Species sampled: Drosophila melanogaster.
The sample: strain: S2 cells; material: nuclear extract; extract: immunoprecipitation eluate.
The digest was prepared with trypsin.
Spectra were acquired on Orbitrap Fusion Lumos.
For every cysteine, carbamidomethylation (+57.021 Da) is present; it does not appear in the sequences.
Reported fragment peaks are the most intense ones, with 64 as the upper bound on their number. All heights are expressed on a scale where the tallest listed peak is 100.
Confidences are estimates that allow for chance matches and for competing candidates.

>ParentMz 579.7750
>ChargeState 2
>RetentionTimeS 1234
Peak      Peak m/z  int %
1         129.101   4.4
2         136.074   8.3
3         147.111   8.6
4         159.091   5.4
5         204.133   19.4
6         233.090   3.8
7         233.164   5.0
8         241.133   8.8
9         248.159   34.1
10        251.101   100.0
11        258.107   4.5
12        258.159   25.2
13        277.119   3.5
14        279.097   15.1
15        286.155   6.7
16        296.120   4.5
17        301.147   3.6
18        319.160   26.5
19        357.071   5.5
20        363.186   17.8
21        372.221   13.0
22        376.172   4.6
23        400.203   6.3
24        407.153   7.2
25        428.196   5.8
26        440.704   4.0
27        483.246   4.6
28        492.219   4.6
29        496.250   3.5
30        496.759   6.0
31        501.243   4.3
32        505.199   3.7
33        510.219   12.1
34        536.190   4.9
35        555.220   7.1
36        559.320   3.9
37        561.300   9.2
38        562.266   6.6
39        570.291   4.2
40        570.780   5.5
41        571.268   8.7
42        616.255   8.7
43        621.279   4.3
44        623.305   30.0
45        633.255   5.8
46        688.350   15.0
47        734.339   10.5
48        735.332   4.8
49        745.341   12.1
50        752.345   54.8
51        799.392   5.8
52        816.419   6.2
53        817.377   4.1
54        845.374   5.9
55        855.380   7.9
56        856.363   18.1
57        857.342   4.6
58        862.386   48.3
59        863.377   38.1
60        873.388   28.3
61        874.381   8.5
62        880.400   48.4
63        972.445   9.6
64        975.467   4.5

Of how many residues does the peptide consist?
10 residues in total.

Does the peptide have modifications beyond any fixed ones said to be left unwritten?
No, there is none to report.

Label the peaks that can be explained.
mz,ion
147.111,y(1)
204.133,y(2)
372.221,y(4)
873.388,y(8)
972.445,y(9)
286.155,b(2)
129.101,y(1)-H2O
483.246,y(5)-H2O
855.380,y(8)-H2O
856.363,y(8)-NH3
428.196,y(8)-H2O^2
258.159,a(2)
159.091,immonium W

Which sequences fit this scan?
WVQEDEPAGK
Certainty: secure
Lower-ranked matches: none in contention